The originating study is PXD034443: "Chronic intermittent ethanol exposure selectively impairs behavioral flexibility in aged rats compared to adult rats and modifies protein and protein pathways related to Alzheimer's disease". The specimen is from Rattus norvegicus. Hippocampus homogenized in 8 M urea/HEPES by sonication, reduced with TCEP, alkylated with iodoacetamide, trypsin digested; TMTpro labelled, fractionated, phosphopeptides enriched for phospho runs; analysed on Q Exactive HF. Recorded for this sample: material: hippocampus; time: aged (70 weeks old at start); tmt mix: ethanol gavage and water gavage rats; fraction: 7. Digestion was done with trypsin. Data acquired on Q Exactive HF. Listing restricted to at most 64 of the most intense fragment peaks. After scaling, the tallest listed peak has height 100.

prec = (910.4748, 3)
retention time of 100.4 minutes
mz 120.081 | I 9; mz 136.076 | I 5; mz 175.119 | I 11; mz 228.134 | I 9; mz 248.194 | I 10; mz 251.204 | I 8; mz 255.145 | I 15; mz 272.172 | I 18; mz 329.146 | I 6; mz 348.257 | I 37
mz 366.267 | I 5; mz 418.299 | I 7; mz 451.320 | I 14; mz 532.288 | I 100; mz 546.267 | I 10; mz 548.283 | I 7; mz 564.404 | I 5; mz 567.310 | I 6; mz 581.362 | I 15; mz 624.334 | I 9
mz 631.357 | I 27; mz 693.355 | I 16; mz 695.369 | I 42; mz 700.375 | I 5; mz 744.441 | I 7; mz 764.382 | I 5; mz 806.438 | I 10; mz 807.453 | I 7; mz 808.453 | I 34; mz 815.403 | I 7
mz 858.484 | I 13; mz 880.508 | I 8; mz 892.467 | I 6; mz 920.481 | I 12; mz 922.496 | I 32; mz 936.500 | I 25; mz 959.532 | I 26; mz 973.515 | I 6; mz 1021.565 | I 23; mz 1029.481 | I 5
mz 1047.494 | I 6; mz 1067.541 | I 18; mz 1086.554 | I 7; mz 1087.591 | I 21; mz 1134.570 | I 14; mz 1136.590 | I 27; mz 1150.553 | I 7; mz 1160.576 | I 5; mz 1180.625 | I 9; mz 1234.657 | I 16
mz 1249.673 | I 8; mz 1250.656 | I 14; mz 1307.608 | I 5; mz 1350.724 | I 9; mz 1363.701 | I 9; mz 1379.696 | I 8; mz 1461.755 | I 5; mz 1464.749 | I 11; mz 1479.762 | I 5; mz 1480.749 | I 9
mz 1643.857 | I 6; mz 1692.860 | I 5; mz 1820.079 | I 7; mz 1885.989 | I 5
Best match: not identified